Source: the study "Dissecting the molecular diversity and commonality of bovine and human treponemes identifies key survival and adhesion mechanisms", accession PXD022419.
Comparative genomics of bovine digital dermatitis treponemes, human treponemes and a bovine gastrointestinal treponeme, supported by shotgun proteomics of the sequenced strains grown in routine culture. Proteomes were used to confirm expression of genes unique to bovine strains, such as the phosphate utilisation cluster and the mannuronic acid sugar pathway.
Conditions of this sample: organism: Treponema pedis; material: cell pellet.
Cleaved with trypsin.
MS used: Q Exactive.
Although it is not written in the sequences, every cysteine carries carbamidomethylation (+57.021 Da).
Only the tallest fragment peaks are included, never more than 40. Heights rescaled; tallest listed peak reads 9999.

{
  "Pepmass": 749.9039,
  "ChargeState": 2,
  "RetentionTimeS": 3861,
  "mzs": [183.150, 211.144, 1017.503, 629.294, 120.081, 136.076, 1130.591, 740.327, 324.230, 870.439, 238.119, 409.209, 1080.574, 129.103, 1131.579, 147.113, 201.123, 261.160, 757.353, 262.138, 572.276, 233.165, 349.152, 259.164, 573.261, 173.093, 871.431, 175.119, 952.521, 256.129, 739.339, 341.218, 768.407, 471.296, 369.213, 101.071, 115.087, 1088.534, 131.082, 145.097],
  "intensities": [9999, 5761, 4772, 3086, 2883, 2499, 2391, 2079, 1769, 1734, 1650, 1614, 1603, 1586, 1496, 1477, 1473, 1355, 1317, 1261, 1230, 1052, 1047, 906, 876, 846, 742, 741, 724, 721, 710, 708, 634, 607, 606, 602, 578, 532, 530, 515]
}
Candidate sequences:
1) GTPIIFIQGYFDK - 99%
Mods: none; Formula: C73H107N15O19; Calculated mass: 1497.7868 Da; Error: +4.3 ppm; Explained intensity: 83%; Precursor neutral mass: 1497.793 Da
Peak labels: 101.071 immonium Q | 120.081 immonium F | 129.103 y(1)-H2O | 131.082 a(2) | 136.076 immonium Y | 147.113 y(1) | 183.150 PI-CO internal | 211.144 PI internal | 233.165 IF-CO internal | 238.119 b(3)-H2O | 256.129 b(3) | 261.160 IF internal | 262.138 y(2) | 324.230 PII internal | 341.218 a(4) | 349.152 QGY internal | 369.213 b(4) | 409.209 y(3) | 471.296 PIIF internal | 572.276 y(4) | 629.294 y(5) | 739.339 y(6)-H2O | 740.327 y(6)-NH3 | 757.353 y(6) | 870.439 y(7) | 1017.503 y(8) | 1130.591 y(9)